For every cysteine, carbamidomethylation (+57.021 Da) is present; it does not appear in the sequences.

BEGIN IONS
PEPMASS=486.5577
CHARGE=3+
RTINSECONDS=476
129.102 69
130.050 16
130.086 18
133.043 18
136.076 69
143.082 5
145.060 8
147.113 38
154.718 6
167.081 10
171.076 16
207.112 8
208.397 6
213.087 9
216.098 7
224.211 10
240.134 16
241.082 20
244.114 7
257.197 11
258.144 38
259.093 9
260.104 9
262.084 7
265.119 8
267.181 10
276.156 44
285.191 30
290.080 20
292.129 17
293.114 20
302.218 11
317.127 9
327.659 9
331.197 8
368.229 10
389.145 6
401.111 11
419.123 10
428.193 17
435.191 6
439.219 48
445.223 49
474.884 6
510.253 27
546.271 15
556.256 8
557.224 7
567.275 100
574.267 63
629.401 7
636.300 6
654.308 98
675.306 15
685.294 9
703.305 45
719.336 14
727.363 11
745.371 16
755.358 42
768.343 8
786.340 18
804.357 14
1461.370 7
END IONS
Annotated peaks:
129.102: y1-18
130.086: y1-17
133.043: imm(C(cam))
136.076: imm(Y)
145.060: int(SG)
147.113: y1
216.098: int(SGA)
241.082: int(EE-18)
257.197: a3
258.144: y2-18
259.093: int(EE)
260.104: int(VC)
262.084: int(CE-28)
265.119: int(YE-28)
267.181: b3-18
276.156: y2
285.191: b3
290.080: int(CE)
292.129: int(GAY)
293.114: int(YE)
317.127: int(GVC)
327.659: y6^2
401.111: int(CEE-18)
419.123: int(CEE)
428.193: b4-17
439.219: y3
445.223: b4
510.253: y4
546.271: a5
556.256: b5-18
567.275: y5
574.267: b5
636.300: y6-18
654.308: y6
685.294: b6-18
703.305: b6
755.358: y7
786.340: b7-18
804.357: b7
Top candidate: KGVCEETSGAYEK (confidence 0.99)
Molecular formula: C60H96N16O24S
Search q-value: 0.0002
Taxon: Homo sapiens

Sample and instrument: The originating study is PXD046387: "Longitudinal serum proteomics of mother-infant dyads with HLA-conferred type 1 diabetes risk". Sample species: Homo sapiens. Enzymatic digestion was performed using trypsin. The spectra come from Q Exactive HF, and fragmentation was by HCD.